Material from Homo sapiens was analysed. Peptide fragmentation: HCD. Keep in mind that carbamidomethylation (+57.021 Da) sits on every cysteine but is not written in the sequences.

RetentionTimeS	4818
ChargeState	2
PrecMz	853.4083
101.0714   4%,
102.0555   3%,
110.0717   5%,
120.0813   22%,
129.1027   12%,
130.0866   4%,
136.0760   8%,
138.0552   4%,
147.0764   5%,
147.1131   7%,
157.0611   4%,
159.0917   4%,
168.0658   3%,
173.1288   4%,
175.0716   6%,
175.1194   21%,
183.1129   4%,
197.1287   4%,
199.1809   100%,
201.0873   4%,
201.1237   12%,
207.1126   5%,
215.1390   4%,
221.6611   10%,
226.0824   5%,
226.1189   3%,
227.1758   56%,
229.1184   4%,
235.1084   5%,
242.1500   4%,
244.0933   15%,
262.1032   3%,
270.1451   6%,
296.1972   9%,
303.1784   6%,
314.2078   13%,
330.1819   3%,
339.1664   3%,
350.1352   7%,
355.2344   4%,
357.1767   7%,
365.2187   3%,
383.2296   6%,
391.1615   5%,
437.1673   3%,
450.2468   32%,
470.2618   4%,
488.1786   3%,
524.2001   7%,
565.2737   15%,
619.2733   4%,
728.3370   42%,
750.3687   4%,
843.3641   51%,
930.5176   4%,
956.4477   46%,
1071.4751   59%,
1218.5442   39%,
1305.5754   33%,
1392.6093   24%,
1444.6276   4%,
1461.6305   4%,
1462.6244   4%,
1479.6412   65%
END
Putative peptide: LLSSSFDLDYDFQR (confidence 99%)
Modified residues: none
Precursor mass error: +1.5 ppm
Share of listed intensity explained: 86%
Taxon: Homo sapiens
Observed mass: 1704.802 Da
Residues whose order the peaks leave open: none
Marked peaks: 101.0714 (immonium Q), 120.0813 (immonium F), 136.0760 (immonium Y), 147.0764 (internal SS-28), 157.0611 (internal SS-18), 173.1288 (internal LS-28), 175.0716 (internal SS), 175.1194 (y1), 183.1129 (internal LS-18), 199.1809 (a2), 201.1237 (internal LS), 207.1126 (internal SF-28), 227.1758 (b2), 229.1184 (internal DL), 235.1084 (internal SF), 244.0933 (internal SSS-18), 262.1032 (internal SSS), 296.1972 (b3-18), 303.1784 (y2), 314.2078 (b3), 350.1352 (internal SFD), 383.2296 (b4-18), 391.1615 (internal DFQ), 437.1673 (internal SSFD), 450.2468 (y3), 470.2618 (b5-18), 565.2737 (y4), 728.3370 (y5), 750.3687 (b7), 843.3641 (y6), 956.4477 (y7), 1071.4751 (y8), 1218.5442 (y9), 1305.5754 (y10), 1392.6093 (y11), 1461.6305 (y12-18), 1462.6244 (y12-17), 1479.6412 (y12)